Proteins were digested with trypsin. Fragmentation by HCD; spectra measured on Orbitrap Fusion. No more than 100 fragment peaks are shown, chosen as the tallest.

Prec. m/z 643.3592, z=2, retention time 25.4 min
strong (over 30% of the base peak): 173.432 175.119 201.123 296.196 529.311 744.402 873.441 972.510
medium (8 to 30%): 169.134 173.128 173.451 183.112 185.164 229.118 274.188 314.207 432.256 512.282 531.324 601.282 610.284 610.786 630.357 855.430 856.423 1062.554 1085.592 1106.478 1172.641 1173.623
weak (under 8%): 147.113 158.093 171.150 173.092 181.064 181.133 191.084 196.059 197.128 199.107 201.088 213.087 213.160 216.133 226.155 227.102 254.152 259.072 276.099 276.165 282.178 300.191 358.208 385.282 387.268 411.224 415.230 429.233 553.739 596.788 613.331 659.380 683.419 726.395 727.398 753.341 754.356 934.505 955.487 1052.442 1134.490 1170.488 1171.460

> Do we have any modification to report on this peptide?
No modifications to list.

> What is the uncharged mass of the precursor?
1284.704 Da, the result of (m/z minus 1.00728) times 2.

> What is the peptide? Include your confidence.
ISIVENTPGVTR
Conf.: 0.99
Other possibilities: none found

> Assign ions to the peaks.
873.44 -> y8, 972.51 -> y9, 744.40 -> y7, 529.31 -> y5, 296.20 -> b3-H2O, 201.12 -> b2, 175.12 -> y1, 173.13 -> a2, 432.26 -> y4, 185.16 -> internal IV-CO, 1172.64 -> y11, 630.36 -> y6, 512.28 -> y5-NH3, 856.42 -> y8-NH3, 855.43 -> y8-H2O, 1085.59 -> y10, 229.12 -> internal VE, 314.21 -> b3, 183.11 -> b2-H2O, 955.49 -> y9-NH3, 726.40 -> y7-H2O, 276.17 -> y2, 358.21 -> y3-NH3, 415.23 -> y4-NH3, 158.09 -> y1-NH3, 300.19 -> internal SIV, 429.23 -> internal SIVE, 213.16 -> internal IV, 613.33 -> y6-NH3, 199.11 -> internal TP, 254.15 -> internal PGV

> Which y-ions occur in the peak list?
y1, y2, y4, y5, y6, y7, y8, y9, y10 and y11.

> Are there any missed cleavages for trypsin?
No missed cleavages.